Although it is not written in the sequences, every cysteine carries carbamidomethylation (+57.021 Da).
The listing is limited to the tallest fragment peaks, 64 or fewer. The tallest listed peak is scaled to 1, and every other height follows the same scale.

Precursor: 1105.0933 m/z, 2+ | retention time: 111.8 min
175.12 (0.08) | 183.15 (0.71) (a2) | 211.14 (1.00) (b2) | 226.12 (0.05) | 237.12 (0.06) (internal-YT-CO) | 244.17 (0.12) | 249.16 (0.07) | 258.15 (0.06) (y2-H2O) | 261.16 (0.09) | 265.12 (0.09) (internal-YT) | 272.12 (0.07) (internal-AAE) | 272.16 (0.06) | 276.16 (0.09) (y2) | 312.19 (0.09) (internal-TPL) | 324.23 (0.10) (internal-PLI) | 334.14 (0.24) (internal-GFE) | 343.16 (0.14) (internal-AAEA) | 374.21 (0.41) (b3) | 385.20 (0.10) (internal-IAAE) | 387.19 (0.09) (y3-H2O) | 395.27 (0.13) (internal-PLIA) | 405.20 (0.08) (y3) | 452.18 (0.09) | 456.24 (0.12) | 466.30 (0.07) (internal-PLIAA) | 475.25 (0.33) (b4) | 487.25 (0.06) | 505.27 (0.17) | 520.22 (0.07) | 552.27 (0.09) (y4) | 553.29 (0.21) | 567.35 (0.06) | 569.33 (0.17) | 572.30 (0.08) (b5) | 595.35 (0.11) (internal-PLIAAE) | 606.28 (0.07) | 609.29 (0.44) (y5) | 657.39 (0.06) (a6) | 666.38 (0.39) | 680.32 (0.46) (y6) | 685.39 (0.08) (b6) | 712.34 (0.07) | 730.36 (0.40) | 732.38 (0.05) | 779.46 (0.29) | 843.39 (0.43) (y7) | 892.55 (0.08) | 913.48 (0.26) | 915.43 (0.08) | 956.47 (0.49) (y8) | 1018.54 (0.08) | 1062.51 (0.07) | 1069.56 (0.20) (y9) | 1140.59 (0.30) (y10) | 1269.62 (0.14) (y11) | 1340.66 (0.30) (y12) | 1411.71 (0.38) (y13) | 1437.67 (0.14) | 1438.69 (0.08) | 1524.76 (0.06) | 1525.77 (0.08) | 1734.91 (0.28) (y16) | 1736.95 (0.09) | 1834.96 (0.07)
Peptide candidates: {"PLYTPLIAAEAILYAGFEEK": "98%"}
Calculated monoisotopic mass: 2208.1718 Da
Protein match: Uncharacterized protein (g.18463, A0A1B6FHW4)
Protein positions: 96-115
Observed mass: 2208.172 Da

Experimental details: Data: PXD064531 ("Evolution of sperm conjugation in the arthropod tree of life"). Proteins were cut into peptides with trypsin. For these measurements the instrument was Orbitrap Fusion Lumos.